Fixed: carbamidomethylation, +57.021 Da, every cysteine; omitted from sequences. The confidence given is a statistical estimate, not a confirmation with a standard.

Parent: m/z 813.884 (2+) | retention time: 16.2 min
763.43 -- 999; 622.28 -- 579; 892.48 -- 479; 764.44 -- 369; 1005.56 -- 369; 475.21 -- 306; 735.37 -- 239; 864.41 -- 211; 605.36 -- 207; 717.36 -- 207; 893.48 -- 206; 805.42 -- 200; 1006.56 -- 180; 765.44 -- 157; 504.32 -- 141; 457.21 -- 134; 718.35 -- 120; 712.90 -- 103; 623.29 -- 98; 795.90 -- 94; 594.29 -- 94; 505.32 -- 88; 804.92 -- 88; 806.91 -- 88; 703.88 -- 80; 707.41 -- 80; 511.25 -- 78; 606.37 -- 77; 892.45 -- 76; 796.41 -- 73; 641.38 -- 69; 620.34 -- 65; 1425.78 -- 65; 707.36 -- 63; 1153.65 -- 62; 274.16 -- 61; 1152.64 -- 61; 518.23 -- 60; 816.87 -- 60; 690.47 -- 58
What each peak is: 763.43 y7, 622.28 b6, 892.48 y8, 764.44 y7 isotope, 1005.56 y9, 475.21 b5, 735.37 b7, 864.41 b8, 605.36 y5, 717.36 b7-H2O, 893.48 y8 isotope, 1006.56 y9 isotope, 504.32 y4, 457.21 b5-H2O, 712.90 y13++, 623.29 b6 isotope, 594.29 a6, 804.92 precursor-H2O++, 703.88 y13-H2O++, 707.41 a7, 606.37 y5 isotope, 1152.64 y10
Top candidate: DSGSQFLEGTTDITR [99%]
Molecular formula: C67H107N19O28; Theoretical neutral mass: 1625.7533 Da; Share of listed intensity explained: 78%; Cleavages seen: 7 of 14; From protein: Putative Xaa-Pro aminopeptidase FRA1 (FRA1, Q07825); Location: 551-565

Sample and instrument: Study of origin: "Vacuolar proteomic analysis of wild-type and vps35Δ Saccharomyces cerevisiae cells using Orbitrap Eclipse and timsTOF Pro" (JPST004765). The specimen is from Saccharomyces cerevisiae. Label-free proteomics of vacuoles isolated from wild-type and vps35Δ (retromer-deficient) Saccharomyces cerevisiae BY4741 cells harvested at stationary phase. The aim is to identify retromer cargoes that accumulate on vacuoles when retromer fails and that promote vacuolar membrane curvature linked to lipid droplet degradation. Sample conditions: strain: BY4741; material: isolated vacuoles; genotype: wild type; time: stationary phase. The digest was prepared with trypsin. The fragment scans are low resolution (about ±0.5 m/z).